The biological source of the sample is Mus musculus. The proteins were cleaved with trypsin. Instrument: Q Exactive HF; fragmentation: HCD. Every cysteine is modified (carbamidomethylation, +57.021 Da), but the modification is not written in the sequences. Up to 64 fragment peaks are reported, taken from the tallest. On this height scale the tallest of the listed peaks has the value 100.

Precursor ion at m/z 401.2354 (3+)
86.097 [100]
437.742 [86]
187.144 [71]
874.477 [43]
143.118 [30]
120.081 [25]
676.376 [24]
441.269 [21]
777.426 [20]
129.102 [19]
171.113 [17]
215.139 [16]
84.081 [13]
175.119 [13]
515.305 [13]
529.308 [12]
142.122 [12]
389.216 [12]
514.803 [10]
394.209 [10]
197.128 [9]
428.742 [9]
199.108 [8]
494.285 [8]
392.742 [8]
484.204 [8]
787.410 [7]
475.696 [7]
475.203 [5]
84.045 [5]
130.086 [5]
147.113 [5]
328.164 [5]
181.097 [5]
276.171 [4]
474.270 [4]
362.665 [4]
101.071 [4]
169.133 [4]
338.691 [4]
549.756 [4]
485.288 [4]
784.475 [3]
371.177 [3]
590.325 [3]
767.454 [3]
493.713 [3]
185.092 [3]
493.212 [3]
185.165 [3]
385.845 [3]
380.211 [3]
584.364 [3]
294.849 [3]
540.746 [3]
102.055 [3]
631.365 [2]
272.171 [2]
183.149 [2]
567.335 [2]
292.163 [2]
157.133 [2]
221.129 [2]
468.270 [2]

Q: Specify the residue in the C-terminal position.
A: Arginine, written R.

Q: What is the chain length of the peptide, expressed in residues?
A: It contains 10 residues.

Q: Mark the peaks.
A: [(175.119, "y1"), (529.308, "y4"), (676.376, "y5"), (338.691, "y5^2"), (777.426, "y6"), (389.216, "y6^2"), (874.477, "y7"), (437.742, "y7^2"), (292.163, "y7^3"), (494.285, "y8^2"), (215.139, "b2"), (380.211, "y6-H2O^2"), (428.742, "y7-H2O^2"), (197.128, "b2-H2O"), (187.144, "a2"), (171.113, "PT-CO internal"), (181.097, "PT-H2O internal"), (199.108, "PT internal"), (276.171, "FK internal"), (474.270, "PTFK internal"), (84.045, "immonium E-H2O"), (84.081, "immonium K-NH3"), (86.097, "immonium L/I"), (102.055, "immonium E"), (120.081, "immonium F")]

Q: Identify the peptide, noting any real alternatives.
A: ITIPTFKPER
How sure: 99%